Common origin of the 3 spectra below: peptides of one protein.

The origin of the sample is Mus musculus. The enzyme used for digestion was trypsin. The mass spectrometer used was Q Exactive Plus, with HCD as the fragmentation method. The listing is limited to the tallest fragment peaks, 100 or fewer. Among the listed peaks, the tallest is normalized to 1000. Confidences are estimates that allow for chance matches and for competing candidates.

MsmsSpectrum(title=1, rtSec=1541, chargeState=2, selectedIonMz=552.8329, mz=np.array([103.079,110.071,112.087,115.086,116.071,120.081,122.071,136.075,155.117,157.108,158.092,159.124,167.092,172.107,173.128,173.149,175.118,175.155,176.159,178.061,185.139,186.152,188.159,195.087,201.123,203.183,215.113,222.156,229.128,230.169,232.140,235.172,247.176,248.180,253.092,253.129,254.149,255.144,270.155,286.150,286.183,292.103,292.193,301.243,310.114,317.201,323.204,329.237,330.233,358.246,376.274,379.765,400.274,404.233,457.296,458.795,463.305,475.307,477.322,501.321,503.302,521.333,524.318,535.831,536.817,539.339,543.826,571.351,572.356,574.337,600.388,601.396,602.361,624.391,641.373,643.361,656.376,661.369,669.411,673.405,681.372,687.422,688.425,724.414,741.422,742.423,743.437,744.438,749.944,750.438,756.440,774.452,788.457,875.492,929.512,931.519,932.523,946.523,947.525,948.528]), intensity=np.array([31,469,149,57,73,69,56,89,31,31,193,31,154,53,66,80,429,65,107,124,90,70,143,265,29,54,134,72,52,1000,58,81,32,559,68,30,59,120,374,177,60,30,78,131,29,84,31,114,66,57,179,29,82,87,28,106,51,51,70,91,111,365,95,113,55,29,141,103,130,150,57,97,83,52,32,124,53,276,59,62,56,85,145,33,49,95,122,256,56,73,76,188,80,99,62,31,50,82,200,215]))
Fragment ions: 175.118 [y1], 232.140 [y2], 602.361 [y6], 788.457 [y8], 317.201 [b1], 404.233 [b2], 503.302 [b3], 574.337 [b4], 661.369 [b5], 774.452 [b6], 157.108 [y1-H2O], 158.092 [y1-NH3], 215.113 [y2-NH3], 643.361 [b5-H2O], 756.440 [b6-H2O], 475.307 [a3], 543.826 [p-H2O++], 112.087 [Imm-R-NH3], 230.169 [tag ion]
Peptide call: (+229.16)-SSVASLVGR (confidence 0.99)

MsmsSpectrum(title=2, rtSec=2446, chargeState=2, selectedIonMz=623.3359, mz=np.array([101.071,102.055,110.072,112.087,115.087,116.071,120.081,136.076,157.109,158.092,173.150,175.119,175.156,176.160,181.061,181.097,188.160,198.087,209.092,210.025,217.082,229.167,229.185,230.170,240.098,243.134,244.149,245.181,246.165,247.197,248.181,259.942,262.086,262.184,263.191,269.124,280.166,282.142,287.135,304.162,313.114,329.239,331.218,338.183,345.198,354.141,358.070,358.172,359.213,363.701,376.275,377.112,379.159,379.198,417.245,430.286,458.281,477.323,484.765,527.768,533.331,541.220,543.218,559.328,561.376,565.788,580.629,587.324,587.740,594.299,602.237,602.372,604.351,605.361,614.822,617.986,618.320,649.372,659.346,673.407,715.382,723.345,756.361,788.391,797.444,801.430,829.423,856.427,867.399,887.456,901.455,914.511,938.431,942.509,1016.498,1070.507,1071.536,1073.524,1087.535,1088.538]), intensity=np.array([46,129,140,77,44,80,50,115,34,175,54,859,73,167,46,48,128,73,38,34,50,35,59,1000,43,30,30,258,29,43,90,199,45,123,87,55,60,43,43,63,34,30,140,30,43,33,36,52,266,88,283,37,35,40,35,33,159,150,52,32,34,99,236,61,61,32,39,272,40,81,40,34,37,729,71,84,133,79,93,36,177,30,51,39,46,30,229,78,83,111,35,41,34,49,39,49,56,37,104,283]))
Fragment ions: 175.119 [y1], 304.162 [y2], 417.245 [y3], 659.346 [y5], 788.391 [y6], 887.456 [y7], 359.213 [b1], 458.281 [b2], 587.324 [b3], 715.382 [b4], 829.423 [b5], 942.509 [b6], 157.109 [y1-H2O], 158.092 [y1-NH3], 287.135 [y2-NH3], 331.218 [a1], 430.286 [a2], 559.328 [a3], 801.430 [a5], 914.511 [a6], 614.822 [p-NH3++], 101.071 [Imm-Q], 102.055 [Imm-E], 112.087 [Imm-R-NH3], 230.170 [tag ion]
Peptide call: (+229.16)-EVEQNLER (confidence 0.99)

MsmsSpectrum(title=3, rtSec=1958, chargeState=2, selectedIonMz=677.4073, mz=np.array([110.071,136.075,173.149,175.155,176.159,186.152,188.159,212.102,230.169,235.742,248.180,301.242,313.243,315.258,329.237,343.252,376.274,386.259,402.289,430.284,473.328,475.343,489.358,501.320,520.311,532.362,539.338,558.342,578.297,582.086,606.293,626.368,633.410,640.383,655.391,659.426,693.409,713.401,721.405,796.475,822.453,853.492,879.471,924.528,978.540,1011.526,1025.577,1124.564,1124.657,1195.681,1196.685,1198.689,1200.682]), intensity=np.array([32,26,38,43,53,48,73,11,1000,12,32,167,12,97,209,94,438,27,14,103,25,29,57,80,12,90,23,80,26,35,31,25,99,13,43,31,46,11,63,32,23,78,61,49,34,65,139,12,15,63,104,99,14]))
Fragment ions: 376.274 [y1], 475.343 [y2], 532.362 [y3], 633.410 [y4], 796.475 [y5], 853.492 [y6], 924.528 [y7], 1025.577 [y8], 329.237 [b1], 430.284 [b2], 501.320 [b3], 558.342 [b4], 721.405 [b5], 822.453 [b6], 879.471 [b7], 978.540 [b8], 301.242 [a1], 402.289 [a2], 473.328 [a3], 693.409 [a5], 136.075 [Imm-Y], 230.169 [tag ion]
Peptide call: (+229.16)-VTAGYTGVK(+229.16) (confidence 0.99)

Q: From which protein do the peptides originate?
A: Microtubule-actin cross-linking factor 1, isoforms 1/2/3/4 (Macf1, Q9QXZ0).